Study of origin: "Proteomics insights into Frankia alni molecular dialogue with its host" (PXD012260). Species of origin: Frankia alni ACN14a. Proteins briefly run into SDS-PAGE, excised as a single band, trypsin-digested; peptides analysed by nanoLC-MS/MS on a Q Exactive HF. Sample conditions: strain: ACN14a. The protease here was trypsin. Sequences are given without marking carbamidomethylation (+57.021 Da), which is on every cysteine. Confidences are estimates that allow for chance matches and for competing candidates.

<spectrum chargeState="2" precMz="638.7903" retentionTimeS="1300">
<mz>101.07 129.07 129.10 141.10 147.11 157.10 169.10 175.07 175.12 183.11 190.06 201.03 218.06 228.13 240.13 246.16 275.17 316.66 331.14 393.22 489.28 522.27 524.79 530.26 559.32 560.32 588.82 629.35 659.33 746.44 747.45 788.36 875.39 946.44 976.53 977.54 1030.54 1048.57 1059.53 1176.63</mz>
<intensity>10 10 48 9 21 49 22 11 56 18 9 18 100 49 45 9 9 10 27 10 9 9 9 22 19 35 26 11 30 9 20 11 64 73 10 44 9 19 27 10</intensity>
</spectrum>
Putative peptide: GCLASEHEFAR - very high
Molecular formula: C53H81N17O18S
Theoretical neutral mass: 1275.5666 Da
Intensity explained: 44%
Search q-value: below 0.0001
Protein: Transcriptional regulator of the TetR family (FRAAL3879, Q0RIZ3)
Taxon: Frankia alni
Measured neutral mass: 1275.566 Da
Residues whose order the peaks leave open: G1-C2
Fragment assignments: 175.12 is y1 | 246.16 is y2 | 393.22 is y3 | 522.27 is y4 | 659.33 is y5 | 788.36 is y6 | 875.39 is y7 | 946.44 is y8 | 1059.53 is y9 | 530.26 is y9(2+) | 218.06 is b2 | 331.14 is b3 | 190.06 is a2